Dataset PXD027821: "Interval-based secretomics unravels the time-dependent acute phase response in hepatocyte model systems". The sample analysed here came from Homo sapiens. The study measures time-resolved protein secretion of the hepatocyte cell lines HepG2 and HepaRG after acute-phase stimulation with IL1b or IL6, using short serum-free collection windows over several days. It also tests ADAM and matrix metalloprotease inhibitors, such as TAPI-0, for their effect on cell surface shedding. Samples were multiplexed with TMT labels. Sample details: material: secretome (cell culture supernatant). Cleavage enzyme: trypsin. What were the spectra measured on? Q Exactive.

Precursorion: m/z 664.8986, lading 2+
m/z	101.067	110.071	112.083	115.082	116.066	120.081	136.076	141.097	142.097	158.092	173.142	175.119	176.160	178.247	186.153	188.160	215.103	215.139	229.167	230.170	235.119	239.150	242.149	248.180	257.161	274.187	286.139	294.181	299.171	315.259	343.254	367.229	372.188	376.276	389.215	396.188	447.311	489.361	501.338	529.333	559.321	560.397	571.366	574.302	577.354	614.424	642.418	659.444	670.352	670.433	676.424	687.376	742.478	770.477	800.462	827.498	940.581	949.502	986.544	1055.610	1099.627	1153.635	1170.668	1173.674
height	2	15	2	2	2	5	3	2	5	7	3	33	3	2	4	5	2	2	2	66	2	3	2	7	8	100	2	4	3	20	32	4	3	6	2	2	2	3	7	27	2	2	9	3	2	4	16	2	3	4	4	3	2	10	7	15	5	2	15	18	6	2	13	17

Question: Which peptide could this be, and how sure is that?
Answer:
1. (tmt)-LWLQGIDVR 99%

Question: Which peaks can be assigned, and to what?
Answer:
  158.092 y1-NH3
  175.119 y1
  215.103 internal DV
  230.170 whole tag
  242.149 internal LQ
  257.161 y2-NH3
  274.187 y2
  286.139 internal GID
  299.171 internal LQG
  315.259 a1
  343.254 b1
  372.188 y3-NH3
  389.215 y3
  501.338 a2
  529.333 b2
  559.321 y5
  614.424 a3
  642.418 b3
  670.352 y6-NH3
  687.376 y6
  742.478 a4
  770.477 b4
  800.462 y7
  827.498 b5
  940.581 b6
  986.544 y8
  1055.610 b7

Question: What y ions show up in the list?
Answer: y1, y2, y3, y5, y6, y7 and y8.

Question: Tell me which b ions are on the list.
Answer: b1, b2, b3, b4, b5, b6 and b7.